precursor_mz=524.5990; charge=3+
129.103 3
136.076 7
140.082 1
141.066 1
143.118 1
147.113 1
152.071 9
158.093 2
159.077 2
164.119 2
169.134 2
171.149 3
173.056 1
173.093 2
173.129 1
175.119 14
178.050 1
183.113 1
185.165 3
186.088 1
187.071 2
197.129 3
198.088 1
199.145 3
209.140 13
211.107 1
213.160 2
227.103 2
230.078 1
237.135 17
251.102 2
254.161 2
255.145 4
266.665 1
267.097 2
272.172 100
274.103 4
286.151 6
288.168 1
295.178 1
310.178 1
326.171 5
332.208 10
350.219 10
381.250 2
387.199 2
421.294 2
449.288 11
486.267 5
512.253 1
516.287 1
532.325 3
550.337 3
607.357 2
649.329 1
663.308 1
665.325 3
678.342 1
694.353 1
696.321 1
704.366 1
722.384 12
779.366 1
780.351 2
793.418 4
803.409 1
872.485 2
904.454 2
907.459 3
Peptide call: none found

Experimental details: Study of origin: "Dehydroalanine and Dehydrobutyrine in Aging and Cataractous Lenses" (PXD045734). This one is from Homo sapiens. The sample: material: lens fiber cells; extract: urea-insoluble fraction. The enzyme used for digestion was trypsin. Instrument = Q Exactive; fragmentation = HCD.